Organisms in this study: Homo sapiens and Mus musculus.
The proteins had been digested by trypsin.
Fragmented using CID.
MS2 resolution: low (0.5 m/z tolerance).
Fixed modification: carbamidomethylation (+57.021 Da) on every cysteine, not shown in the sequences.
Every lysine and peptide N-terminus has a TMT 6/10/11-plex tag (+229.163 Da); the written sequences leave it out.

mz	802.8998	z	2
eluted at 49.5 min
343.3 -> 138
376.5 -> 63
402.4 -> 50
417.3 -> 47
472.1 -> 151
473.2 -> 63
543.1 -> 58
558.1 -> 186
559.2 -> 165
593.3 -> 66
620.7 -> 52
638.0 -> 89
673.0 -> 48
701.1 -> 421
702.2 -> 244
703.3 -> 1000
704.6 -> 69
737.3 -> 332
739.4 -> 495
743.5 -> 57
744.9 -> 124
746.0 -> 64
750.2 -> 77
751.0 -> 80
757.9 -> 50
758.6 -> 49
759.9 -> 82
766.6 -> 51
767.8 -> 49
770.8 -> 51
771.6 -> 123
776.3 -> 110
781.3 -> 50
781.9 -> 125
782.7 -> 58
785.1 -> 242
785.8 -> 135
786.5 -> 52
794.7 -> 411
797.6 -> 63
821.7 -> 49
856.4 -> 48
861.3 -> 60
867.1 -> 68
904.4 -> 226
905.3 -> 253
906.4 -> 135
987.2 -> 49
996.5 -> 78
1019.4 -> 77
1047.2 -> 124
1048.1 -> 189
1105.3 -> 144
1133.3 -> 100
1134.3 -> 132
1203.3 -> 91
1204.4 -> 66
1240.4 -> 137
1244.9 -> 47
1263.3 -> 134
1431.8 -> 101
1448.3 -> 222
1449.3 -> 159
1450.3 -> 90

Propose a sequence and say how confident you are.
LEGGDCGEGVQVR
How sure: firm, 99%

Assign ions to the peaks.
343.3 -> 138 b1
376.5 -> 63 n/a
402.4 -> 50 n/a
417.3 -> 47 n/a
472.1 -> 151 b2
473.2 -> 63 b2 isotope
543.1 -> 58 n/a
558.1 -> 186 y5 or a4
559.2 -> 165 n/a
593.3 -> 66 n/a
620.7 -> 52 n/a
638.0 -> 89 n/a
673.0 -> 48 n/a
701.1 -> 421 b5
702.2 -> 244 b5 isotope
703.3 -> 1000 n/a
704.6 -> 69 n/a
737.3 -> 332 n/a
739.4 -> 495 n/a
743.5 -> 57 n/a
744.9 -> 124 n/a
746.0 -> 64 n/a
750.2 -> 77 n/a
751.0 -> 80 n/a
757.9 -> 50 n/a
758.6 -> 49 n/a
759.9 -> 82 n/a
766.6 -> 51 n/a
767.8 -> 49 n/a
770.8 -> 51 n/a
771.6 -> 123 n/a
776.3 -> 110 n/a
781.3 -> 50 n/a
781.9 -> 125 n/a
782.7 -> 58 n/a
785.1 -> 242 n/a
785.8 -> 135 n/a
786.5 -> 52 n/a
794.7 -> 411 p-NH3++
797.6 -> 63 n/a
821.7 -> 49 n/a
856.4 -> 48 n/a
861.3 -> 60 b6
867.1 -> 68 n/a
904.4 -> 226 y8
905.3 -> 253 n/a
906.4 -> 135 n/a
987.2 -> 49 n/a
996.5 -> 78 n/a
1019.4 -> 77 n/a
1047.2 -> 124 b8
1048.1 -> 189 n/a
1105.3 -> 144 n/a
1133.3 -> 100 y11
1134.3 -> 132 n/a
1203.3 -> 91 b10
1204.4 -> 66 b10 isotope
1240.4 -> 137 n/a
1244.9 -> 47 n/a
1263.3 -> 134 n/a
1431.8 -> 101 n/a
1448.3 -> 222 n/a
1449.3 -> 159 n/a
1450.3 -> 90 n/a